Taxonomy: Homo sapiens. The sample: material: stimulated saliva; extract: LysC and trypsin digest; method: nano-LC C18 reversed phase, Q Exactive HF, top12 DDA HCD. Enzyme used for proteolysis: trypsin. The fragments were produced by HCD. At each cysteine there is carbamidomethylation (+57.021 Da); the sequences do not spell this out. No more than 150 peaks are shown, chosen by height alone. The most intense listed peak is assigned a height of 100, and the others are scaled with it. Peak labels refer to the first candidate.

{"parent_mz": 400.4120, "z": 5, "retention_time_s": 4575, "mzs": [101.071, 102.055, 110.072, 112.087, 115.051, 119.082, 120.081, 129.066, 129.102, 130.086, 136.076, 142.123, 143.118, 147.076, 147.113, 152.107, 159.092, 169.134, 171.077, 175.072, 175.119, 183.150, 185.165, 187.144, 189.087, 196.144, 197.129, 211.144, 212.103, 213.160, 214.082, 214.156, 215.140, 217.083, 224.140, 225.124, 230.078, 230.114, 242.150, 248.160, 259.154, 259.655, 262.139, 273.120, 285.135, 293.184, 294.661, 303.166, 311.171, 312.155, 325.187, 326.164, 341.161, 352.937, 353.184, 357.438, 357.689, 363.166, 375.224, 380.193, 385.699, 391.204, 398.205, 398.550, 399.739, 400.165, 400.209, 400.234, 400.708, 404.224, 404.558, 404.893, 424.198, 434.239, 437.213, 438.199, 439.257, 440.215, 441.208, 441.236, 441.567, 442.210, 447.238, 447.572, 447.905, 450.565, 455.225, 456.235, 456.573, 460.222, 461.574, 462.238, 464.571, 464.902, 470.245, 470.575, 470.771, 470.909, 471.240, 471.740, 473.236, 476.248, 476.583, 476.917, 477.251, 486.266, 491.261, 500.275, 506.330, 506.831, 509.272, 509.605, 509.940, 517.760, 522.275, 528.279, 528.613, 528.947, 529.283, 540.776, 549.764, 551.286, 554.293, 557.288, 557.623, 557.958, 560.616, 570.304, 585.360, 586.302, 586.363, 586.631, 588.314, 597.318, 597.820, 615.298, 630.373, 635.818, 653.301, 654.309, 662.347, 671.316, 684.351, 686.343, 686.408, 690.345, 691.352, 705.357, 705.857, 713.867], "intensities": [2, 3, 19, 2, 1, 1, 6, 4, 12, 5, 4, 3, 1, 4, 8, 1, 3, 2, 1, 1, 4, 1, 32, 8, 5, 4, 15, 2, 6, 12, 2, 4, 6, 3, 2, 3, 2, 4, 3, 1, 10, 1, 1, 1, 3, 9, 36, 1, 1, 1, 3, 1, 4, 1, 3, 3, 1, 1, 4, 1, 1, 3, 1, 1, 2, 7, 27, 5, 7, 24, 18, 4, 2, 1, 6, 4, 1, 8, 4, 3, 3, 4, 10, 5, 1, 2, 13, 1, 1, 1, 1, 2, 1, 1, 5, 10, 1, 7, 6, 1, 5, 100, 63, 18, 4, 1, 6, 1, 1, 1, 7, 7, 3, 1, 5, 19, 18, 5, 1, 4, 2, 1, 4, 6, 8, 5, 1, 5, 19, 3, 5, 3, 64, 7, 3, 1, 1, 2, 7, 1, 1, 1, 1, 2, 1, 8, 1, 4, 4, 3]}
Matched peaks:
| m/z | ion |
|---|---|
| 175.12 | y_1 |
| 259.15 | y_3++ |
| 404.22 | y_9+++ |
| 447.24 | y_10+++ |
| 713.87 | y_11++ |
| 476.25 | y_11+++ |
| 509.27 | y_12+++ |
| 528.28 | y_13+++ |
| 557.29 | y_14+++ |
| 586.30 | y_15+++ |
| 242.15 | b_2 |
| 473.24 | b_5 |
| 500.28 | y_3-NH3 |
| 615.30 | y_4-NH3 |
| 686.34 | y_5-NH3 |
| 462.24 | y_7-H2O++ |
| 540.78 | y_8-NH3++ |
| 597.32 | y_9-NH3++ |
| 705.36 | y_11-NH3++ |
| 224.14 | b_2-H2O |
| 225.12 | b_2-NH3 |
| 311.17 | b_3-H2O |
| 312.16 | b_3-NH3 |
| 398.21 | b_4-H2O |
| 455.23 | b_5-H2O |
| 554.29 | b_6-H2O |
| 101.07 | a_1 |
| 214.16 | a_2 |
| 486.27 | internal SEIR |
| 102.06 | imm E |
| 110.07 | imm H |
| 112.09 | imm R-NH3 |
| 159.09 | imm W |
| 259.66 | y_3++ isotope |
| 404.56 | y_9+++ isotope |
| 404.89 | y_9+++ 2nd isotope |
| 447.57 | y_10+++ isotope |
| 447.91 | y_10+++ 2nd isotope |
| 476.58 | y_11+++ isotope |
| 476.92 | y_11+++ 2nd isotope |
| 477.25 | y_11+++ 3rd isotope |
| 509.61 | y_12+++ isotope |
| 509.94 | y_12+++ 2nd isotope |
| 528.61 | y_13+++ isotope |
| 528.95 | y_13+++ 2nd isotope |
| 529.28 | y_13+++ 3rd isotope |
| 557.62 | y_14+++ isotope |
| 557.96 | y_14+++ 2nd isotope |
| 586.63 | y_15+++ isotope |
| 597.82 | y_9-NH3++ isotope |
| 705.86 | y_11-NH3++ isotope |
Putative IDs:
  QLSSGVSEIRHTADRWR [0.99]
Matched intensity: 47%; Bonds covered: 9 of 16; From protein: Heat shock protein beta-1 (HSPB1, P04792); Residues: 80-96; Species: Homo sapiens